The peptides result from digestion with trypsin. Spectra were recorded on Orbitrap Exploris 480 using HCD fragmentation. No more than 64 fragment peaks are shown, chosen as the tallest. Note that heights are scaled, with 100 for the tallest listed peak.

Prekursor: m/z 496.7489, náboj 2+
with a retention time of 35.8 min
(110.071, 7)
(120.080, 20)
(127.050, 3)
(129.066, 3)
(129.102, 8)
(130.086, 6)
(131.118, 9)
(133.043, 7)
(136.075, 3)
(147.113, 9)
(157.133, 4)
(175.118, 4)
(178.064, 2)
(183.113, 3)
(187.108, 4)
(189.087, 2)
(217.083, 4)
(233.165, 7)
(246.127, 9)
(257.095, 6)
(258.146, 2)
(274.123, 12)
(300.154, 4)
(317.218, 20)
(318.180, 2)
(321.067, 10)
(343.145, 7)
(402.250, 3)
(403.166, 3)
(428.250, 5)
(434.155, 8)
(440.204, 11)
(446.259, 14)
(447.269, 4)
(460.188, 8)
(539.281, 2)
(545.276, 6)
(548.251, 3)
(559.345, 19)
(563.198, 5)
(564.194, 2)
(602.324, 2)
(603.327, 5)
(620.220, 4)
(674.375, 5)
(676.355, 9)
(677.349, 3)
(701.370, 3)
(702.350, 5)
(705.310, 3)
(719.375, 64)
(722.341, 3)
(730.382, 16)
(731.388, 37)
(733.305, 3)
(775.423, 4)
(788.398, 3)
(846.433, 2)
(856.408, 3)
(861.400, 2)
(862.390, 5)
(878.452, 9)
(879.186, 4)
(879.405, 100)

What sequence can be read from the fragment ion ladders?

From precursor m/z 496.7489 and charge 2+, the neutral mass comes to 991.483 Da.

Reading from the C-terminal end, the y series starts at water plus a proton (19.018):
y1 147.113: +128.095 = K
y3 317.218: +170.105 = possibly A + V, or G + L/I
y4 446.259: +129.041 = E
y5 559.345: +113.086 = L/I
y6 719.375: +160.030 = C(+57.02)
y7 879.405: +160.030 = C(+57.02)
Whole peptide (MH+) minus the last y ion: 113.09 = L/I

b series, N-terminal residue first, counted from a proton (1.007):
b2 274.123: +273.116 = possibly C(+57.02) + L/I, or S + W
b3 434.155: +160.032 = C(+57.02)
b? 733.305: +299.150 = possibly L/I + W
Last b -> MH+ - H2O (whole peptide): 241.17 = possibly K + L/I

Given the precursor mass, the b ion at 733.305 and the y ion at 317.218 break bonds that are 57.03 apart: G
Given the precursor mass, the b ion at 733.305 and the y ion at 147.113 break bonds that are 113.08 apart: L/I

The peptide comes out as IC[+57.0215]C[+57.0215]LEGLK, calculated mass 991.483 Da. Caveat: nothing in these steps tells L from I.

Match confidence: confident
Identified fragments:
* 129.102 = y1-18
* 130.086 = y1-17
* 133.043 = C(cam) immonium
* 147.113 = y1
* 246.127 = a2
* 274.123 = b2
* 300.154 = internal LEG
* 317.218 = y3
* 321.067 = internal C[+57.0215]C[+57.0215]
* 403.166 = internal C[+57.0215]LE
* 428.250 = y4-18
* 434.155 = b3
* 440.204 = y7^2
* 446.259 = y4
* 460.188 = internal C[+57.0215]LEG
* 559.345 = y5
* 563.198 = internal C[+57.0215]C[+57.0215]LE
* 701.370 = y6-18
* 702.350 = y6-17
* 705.310 = a6
* 719.375 = y6
* 733.305 = b6
* 861.400 = y7-18
* 862.390 = y7-17
* 879.405 = y7